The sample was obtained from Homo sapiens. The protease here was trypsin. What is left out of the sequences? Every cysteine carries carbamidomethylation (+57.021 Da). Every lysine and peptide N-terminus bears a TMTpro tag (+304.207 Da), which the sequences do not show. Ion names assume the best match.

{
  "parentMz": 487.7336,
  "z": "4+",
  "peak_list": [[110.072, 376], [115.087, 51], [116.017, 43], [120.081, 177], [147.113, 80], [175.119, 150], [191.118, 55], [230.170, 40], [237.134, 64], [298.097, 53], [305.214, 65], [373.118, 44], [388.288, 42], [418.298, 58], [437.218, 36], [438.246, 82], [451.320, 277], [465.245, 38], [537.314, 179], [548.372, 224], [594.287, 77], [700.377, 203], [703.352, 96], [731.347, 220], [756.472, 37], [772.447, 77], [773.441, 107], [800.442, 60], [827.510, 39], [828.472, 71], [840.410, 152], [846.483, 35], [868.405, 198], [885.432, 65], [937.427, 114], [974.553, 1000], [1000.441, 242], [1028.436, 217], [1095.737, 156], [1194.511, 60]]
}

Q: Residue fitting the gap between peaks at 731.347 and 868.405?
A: Spacing 137.058 -> histidine (H), residue mass 137.059.

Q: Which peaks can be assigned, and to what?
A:
451.320	y1+ +K
548.372	y2+ +P
465.245	b1+ +C
594.287	b2+ +E
731.347	b3+ +H
868.405	b4+ +H
1028.436	b5+ +C
703.352	a3+
840.410	a4+
1000.441	a5+
373.118	int(PCD)
110.072	immonium H
305.214	tag ion

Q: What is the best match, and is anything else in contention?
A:
* CEHHCPCDPK [99%]

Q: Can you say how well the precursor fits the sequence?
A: The calculated m/z equals 487.7334; accordingly, the error equals +0.3 ppm.

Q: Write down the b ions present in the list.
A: b1, b2, b3, b4 and b5.

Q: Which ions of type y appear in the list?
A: y1 and y2.

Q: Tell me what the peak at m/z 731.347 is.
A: At m/z 731.347 the ion is b3+, which denotes the first 3 residues (CEH), charge 1+.